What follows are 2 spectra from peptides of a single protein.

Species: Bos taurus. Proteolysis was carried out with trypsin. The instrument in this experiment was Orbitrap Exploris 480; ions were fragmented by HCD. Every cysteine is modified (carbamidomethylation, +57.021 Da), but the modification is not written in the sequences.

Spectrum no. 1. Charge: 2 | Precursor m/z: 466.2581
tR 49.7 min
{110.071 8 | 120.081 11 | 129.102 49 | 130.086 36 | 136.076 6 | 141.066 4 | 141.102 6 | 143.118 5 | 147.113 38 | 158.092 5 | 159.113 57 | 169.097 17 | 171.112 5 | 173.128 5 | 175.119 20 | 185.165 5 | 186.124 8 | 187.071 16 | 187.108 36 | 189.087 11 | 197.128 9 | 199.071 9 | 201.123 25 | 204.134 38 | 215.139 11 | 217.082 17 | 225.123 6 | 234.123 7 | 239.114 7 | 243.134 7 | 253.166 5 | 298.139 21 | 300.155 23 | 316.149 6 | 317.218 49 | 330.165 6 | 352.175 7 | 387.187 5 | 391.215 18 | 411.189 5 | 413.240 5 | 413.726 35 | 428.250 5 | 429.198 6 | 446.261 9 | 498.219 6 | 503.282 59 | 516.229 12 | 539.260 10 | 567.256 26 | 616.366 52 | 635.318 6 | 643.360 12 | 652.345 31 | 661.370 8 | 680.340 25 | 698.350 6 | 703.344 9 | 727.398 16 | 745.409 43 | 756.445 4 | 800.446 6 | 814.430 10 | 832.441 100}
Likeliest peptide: VSELGELGK [0.99]
Ions assigned:
{110.071 8 ? | 120.081 11 ? | 129.102 49 y1-H2O | 130.086 36 y1-NH3 | 136.076 6 ? | 141.066 4 ? | 141.102 6 ? | 143.118 5 int(LG-CO) | 147.113 38 y1 | 158.092 5 ? | 159.113 57 a2 | 169.097 17 b2-H2O | 171.112 5 int(LG) | 173.128 5 ? | 175.119 20 ? | 185.165 5 ? | 186.124 8 y2-H2O | 187.071 16 int(GE) | 187.108 36 b2 | 189.087 11 int(SE-CO) | 197.128 9 ? | 199.071 9 int(SE-H2O) | 201.123 25 ? | 204.134 38 y2 | 215.139 11 int(EL-CO) | 217.082 17 int(SE) | 225.123 6 int(EL-H2O) | 234.123 7 ? | 239.114 7 ? | 243.134 7 int(EL) | 253.166 5 ? | 298.139 21 b3-H2O | 300.155 23 int(ELG) | 316.149 6 b3 | 317.218 49 y3 | 330.165 6 int(SEL) | 352.175 7 ? | 387.187 5 int(SELG) | 391.215 18 ? | 411.189 5 ? | 413.240 5 int(LGEL) | 413.726 35 ? | 428.250 5 y4-H2O | 429.198 6 int(ELGE) | 446.261 9 y4 | 498.219 6 ? | 503.282 59 y5 | 516.229 12 ? | 539.260 10 ? | 567.256 26 ? | 616.366 52 y6 | 635.318 6 ? | 643.360 12 ? | 652.345 31 ? | 661.370 8 ? | 680.340 25 ? | 698.350 6 ? | 703.344 9 ? | 727.398 16 y7-H2O | 745.409 43 y7 | 756.445 4 ? | 800.446 6 ? | 814.430 10 y8-H2O | 832.441 100 y8}

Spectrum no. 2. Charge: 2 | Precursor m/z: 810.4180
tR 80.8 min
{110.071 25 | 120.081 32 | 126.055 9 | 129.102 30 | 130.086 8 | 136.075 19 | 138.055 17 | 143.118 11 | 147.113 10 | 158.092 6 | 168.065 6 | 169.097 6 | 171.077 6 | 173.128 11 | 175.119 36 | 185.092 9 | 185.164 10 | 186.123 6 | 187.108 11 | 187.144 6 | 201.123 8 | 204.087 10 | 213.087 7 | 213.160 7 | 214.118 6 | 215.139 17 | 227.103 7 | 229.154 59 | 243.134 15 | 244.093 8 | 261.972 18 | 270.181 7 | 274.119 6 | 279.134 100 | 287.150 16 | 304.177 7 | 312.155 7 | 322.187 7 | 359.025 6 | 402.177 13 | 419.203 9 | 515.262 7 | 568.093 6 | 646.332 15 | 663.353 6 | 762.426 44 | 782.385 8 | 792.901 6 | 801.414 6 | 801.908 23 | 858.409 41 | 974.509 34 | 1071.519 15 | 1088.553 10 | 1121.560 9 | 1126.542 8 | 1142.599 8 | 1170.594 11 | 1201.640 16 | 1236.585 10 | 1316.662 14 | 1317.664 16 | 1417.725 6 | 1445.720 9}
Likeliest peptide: FRDLNPDVNVFQR [0.99]
Ions assigned:
{110.071 25 ? | 120.081 32 imm. F | 126.055 9 ? | 129.102 30 ? | 130.086 8 ? | 136.075 19 ? | 138.055 17 ? | 143.118 11 ? | 147.113 10 ? | 158.092 6 y1-NH3 | 168.065 6 ? | 169.097 6 ? | 171.077 6 ? | 173.128 11 ? | 175.119 36 y1 | 185.092 9 int(PD-CO) | 185.164 10 ? | 186.123 6 int(VN-CO) | 187.108 11 ? | 187.144 6 ? | 201.123 8 ? | 204.087 10 ? | 213.087 7 int(PD) | 213.160 7 ? | 214.118 6 int(VN) | 215.139 17 ? | 227.103 7 ? | 229.154 59 ? | 243.134 15 ? | 244.093 8 ? | 261.972 18 ? | 270.181 7 ? | 274.119 6 ? | 279.134 100 ? | 287.150 16 b2-NH3 | 304.177 7 b2 | 312.155 7 int(PDV) | 322.187 7 ? | 359.025 6 ? | 402.177 13 b3-NH3 | 419.203 9 b3 | 515.262 7 b4-NH3 | 568.093 6 ? | 646.332 15 b5 | 663.353 6 y5 | 762.426 44 y6 | 782.385 8 ? | 792.901 6 ? | 801.414 6 precursor-H2O++ | 801.908 23 precursor-NH3++ | 858.409 41 b7 | 974.509 34 y8 | 1071.519 15 b9 | 1088.553 10 y9 | 1121.560 9 ? | 1126.542 8 ? | 1142.599 8 a10 | 1170.594 11 b10 | 1201.640 16 y10 | 1236.585 10 ? | 1316.662 14 y11 | 1317.664 16 b11 | 1417.725 6 a12 | 1445.720 9 b12}

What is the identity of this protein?
V-type proton ATPase 116 kDa subunit a 1 (ATP6V0A1, Q29466).

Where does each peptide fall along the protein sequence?
VSELGELGK (26-34), FRDLNPDVNVFQR (37-49).

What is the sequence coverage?
Covered residues: 22/838 (3%).